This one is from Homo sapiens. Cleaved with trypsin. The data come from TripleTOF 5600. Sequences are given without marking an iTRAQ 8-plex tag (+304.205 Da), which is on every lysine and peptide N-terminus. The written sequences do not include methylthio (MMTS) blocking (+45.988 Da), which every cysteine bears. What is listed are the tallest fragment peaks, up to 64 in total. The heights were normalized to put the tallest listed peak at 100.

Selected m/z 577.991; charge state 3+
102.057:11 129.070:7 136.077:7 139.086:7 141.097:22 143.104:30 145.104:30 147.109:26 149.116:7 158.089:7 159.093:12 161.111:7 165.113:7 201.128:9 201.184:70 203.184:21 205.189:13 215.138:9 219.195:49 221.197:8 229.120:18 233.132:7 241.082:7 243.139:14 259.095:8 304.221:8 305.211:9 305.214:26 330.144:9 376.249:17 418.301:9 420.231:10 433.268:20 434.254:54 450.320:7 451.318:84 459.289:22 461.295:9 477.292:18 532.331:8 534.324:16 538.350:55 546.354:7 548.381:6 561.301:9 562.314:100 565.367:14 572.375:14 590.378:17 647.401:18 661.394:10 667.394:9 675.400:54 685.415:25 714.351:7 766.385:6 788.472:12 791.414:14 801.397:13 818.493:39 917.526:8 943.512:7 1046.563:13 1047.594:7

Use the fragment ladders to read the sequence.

The precursor ion at m/z 577.991 carries charge 3+, so its neutral mass is 1730.951 Da.

The y ions, taken from the C-terminus, build up from water plus a proton (19.018):
y1 451.318: +432.300 = K(+304.21)
y2 565.367: +114.049 = N
y3 714.351: +148.984 = C(+45.99)
y4 801.397: +87.046 = S
MH+ exceeds the last y ion by 930.56, corresponding to a gap that this step does not resolve

Here is the b series, read from the N-terminus and starting from a proton (1.007):
b1 376.249: +375.242 = A with the terminal +304.21
b2 477.292: +101.043 = T
b3 590.378: +113.086 = L/I
b5 818.493: +228.115 = a gap (could be D + L/I, or E + V, in either order)

b 818.493 plus y 801.397 differs from the neutral mass plus two protons by 113.08 = L/I

Reading, N- to C-terminus: ATL<gap 228.115>LSCNK (unresolved stretches are given as masses). L is written for L/I.

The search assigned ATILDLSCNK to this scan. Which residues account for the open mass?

228.115: LD, 228.111 by calculation
The whole peptide comes to 1730.952 Da, against 1730.951 measured.

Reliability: near certain
Assignments: 305.211 (tag ion); 376.249 (b1); 451.318 (y1); 459.289 (b2-18); 477.292 (b2); 565.367 (y2); 572.375 (b3-18); 590.378 (b3); 714.351 (y3); 801.397 (y4); 818.493 (b5)